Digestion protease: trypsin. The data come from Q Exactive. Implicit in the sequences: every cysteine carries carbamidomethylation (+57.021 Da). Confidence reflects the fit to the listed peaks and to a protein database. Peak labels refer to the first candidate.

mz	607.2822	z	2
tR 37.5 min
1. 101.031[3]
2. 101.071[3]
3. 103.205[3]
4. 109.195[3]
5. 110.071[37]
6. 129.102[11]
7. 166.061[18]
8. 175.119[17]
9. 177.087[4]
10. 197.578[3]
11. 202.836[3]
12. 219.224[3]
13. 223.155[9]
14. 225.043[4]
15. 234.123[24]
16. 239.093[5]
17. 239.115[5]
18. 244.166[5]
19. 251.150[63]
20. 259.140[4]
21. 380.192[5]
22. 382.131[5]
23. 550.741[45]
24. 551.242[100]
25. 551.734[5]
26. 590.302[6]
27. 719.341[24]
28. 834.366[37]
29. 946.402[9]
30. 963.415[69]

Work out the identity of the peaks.
101.071 [Q immonium]; 110.071 [H immonium]; 175.119 [y1]; 223.155 [a2]; 251.150 [b2]; 259.140 [y2-NH3]; 380.192 [b3]; 550.741 [y8++]; 590.302 [y4]; 719.341 [y5]; 834.366 [y6]; 963.415 [y7]

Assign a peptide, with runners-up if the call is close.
{"LHEDEQWTR": 0.99}

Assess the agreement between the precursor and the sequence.
Expected m/z 607.2835; deviation -2.1 ppm.

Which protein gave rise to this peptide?
Terribly reduced optic lobes, isoform BD (trol, A0ACD4DAU3), residues 2529 to 2537.

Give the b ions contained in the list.
b2 and b3.